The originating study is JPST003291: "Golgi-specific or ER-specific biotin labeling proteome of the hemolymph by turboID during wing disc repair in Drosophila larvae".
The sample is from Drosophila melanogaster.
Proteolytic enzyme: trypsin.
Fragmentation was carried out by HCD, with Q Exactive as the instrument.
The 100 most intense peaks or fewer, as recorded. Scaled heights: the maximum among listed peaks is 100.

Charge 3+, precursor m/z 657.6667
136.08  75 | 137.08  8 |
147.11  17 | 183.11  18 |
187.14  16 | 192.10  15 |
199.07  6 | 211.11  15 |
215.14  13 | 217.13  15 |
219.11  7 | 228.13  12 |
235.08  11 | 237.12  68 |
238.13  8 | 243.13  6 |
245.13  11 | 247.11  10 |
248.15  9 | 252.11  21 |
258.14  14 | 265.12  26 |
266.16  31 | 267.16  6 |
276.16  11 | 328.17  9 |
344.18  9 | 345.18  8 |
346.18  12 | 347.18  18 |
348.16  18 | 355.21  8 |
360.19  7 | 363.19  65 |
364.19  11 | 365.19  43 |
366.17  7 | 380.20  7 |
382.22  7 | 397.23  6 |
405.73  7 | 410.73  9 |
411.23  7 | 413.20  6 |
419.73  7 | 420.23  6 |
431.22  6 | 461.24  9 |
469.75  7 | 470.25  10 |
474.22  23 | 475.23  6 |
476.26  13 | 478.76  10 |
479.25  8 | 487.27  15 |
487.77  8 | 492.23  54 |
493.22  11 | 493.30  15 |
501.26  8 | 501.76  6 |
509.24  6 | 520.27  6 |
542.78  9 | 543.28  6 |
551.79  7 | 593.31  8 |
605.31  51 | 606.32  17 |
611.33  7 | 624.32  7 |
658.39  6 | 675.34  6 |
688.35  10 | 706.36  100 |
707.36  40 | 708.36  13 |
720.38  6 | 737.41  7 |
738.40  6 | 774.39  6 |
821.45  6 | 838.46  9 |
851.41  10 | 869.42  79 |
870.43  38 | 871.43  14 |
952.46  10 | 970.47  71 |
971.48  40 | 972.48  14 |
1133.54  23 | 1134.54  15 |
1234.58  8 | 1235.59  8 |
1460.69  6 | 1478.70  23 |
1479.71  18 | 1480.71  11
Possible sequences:
1) LNHKPFTYTYTIESEK (prob. 99%)
Formula: C91H135N21O28 | Theoretical neutral mass: 1969.9785 Da | Precursor error: -0.1 ppm | Explained intensity: 83% | Backbone bonds with an ion: 13 of 15 | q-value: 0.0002 | Organism: Drosophila melanogaster | Order taken from the database: L1-N2, P5-F6
Peak labels:
y6+	706.36
y7+	869.42
imm Y	136.08
y8+	970.47
TY-CO internal	237.12
y3+	363.19
y4+	492.23
y5+	605.31
b3+	365.19
y6+ isotope	707.36
y8+ isotope	971.48
y7+ isotope	870.43
HK internal	266.16
TY internal	265.12
y12+	1478.70
y9+	1133.54
y4-H2O+	474.22
NH internal	252.11
TYT-H2O internal	348.16
y12+ isotope	1479.71
b3-H2O+	347.18
y5+ isotope	606.32
y1+	147.11
TI-CO internal	187.14
y9+ isotope	1134.54
PF-CO internal	217.13
b2-NH3+	211.11
y8+ 2nd isotope	972.48
y7+ 2nd isotope	871.43
y2-H2O+	258.14
y6+ 2nd isotope	708.36
TI internal	215.14
b4-NH3+	476.26
b2+	228.13
PF internal	245.13
y3+ isotope	364.19
y12+ 2nd isotope	1480.71
y2+	276.16
TY-H2O internal	247.11
y6-H2O+	688.35
y7-H2O+	851.41
y8-H2O+	952.46
b7-H2O++	410.73
b9-H2O++	542.78
b7+	838.46
TIE internal	344.18
TY-CO internal isotope	238.13
b8++	501.26
y3-H2O+	345.18
imm Y isotope	137.08
y10+ isotope	1235.59
y10+	1234.58
b6+	737.41
TYT internal	366.17
b7++	419.73
NHK internal	380.20
b7-H2O++ isotope	411.23
b10-H2O++	624.32
b9++	551.79
b9-H2O++ isotope	543.28
y12-H2O+	1460.69
PFTY internal	509.24
b7++ isotope	420.23
y4-H2O+ isotope	475.23
HK internal isotope	267.16
b6-NH3+	720.38
b8++ isotope	501.76
IE internal	243.13